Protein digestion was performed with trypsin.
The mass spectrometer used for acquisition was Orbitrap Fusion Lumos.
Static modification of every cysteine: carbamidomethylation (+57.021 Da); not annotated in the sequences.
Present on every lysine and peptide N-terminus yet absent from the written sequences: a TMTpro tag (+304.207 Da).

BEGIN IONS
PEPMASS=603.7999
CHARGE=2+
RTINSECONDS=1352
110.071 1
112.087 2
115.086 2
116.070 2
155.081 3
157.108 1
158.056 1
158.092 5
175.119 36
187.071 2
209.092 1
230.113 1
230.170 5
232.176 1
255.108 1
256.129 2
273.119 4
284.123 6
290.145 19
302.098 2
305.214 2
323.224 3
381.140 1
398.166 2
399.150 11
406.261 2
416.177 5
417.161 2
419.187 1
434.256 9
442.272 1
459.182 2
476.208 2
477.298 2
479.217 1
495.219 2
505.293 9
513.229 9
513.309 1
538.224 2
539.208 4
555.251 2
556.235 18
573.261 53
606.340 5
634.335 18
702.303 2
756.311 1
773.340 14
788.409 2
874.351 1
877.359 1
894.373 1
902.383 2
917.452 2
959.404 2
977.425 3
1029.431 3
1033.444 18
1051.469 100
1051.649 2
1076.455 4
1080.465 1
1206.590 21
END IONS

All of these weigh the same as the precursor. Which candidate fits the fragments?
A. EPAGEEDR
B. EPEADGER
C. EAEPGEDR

The peptide is EAEPGEDR (C).

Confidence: high, 99%
Interpreted peaks: 112.09 is imm(R-NH3) | 155.08 is PG internal | 157.11 is y1-H2O | 158.09 is y1-NH3 | 175.12 is y1 | 187.07 is GE internal | 273.12 is y2-NH3 | 284.12 is EPG internal | 290.15 is y2 | 302.10 is GED internal | 305.21 is cleaved tag | 399.15 is PGED internal | 406.26 is a1 | 419.19 is y3 | 434.26 is b1 | 459.18 is y4-NH3 | 476.21 is y4 | 477.30 is a2 | 505.29 is b2 | 555.25 is y5-H2O | 556.24 is y5-NH3 | 573.26 is y5 | 606.34 is a3 | 634.34 is b3 | 702.30 is y6 | 756.31 is y7-NH3 | 773.34 is y7 | 788.41 is b5 | 917.45 is b6 | 1206.59 is precursor